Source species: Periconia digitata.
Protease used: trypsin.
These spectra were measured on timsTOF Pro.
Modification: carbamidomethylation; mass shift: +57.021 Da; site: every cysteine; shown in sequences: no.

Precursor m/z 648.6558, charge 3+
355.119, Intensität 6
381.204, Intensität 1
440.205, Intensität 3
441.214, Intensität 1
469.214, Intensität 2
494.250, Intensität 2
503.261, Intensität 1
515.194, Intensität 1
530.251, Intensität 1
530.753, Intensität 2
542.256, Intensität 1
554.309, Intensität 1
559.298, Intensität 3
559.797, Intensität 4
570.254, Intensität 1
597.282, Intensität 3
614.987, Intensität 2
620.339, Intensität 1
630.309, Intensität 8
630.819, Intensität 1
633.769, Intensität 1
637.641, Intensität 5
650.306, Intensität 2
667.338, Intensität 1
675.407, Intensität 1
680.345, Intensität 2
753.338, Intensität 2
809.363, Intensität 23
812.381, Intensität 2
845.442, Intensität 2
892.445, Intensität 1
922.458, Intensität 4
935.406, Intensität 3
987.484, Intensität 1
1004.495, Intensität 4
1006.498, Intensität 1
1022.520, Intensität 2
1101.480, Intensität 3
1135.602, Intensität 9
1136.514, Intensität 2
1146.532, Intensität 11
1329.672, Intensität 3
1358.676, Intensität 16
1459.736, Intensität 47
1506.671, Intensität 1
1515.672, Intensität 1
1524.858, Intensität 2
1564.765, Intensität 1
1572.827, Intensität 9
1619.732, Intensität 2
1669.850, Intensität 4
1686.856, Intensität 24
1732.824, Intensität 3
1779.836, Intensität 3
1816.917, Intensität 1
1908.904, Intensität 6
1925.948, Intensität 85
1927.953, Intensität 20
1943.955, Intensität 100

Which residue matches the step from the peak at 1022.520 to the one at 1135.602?
Here the gap is 113.082, a match for leucine or isoleucine (L/I) with its residue mass of 113.084.

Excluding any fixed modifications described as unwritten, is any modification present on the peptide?
No reportable modification.

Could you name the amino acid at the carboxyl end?
Residue: lysine (K).

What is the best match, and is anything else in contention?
{"QENLTVLSHLPDTDFSK": 0.99}

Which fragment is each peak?
b3-NH3 (355.119), y3 (381.204), y9^2 (530.251), b10-H2O^2 (559.298), b10-NH3^2 (559.797), y5 (597.282), y11^2 (630.309), b6-H2O (667.338), y7 (809.363), y8 (922.458), b9-H2O (1004.495), b9 (1022.520), b10 (1135.602), y10 (1146.532), b12-H2O (1329.672), y12 (1358.676), y13 (1459.736), y14 (1572.827), y15-NH3 (1669.850), y15 (1686.856), b16-H2O (1779.836), precursor (1943.955)

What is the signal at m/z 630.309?
The peak at m/z 630.309 is the ion y11^2, which here means the last 11 residues (LSHLPDTDFSK), charge 2+.

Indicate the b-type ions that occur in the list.
b9 and b10.

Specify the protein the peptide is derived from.
Uncharacterized protein (PDIGIT_LOCUS9488, A0A9W4UI53), residues 215 to 231.

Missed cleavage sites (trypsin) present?
Missed sites: 0.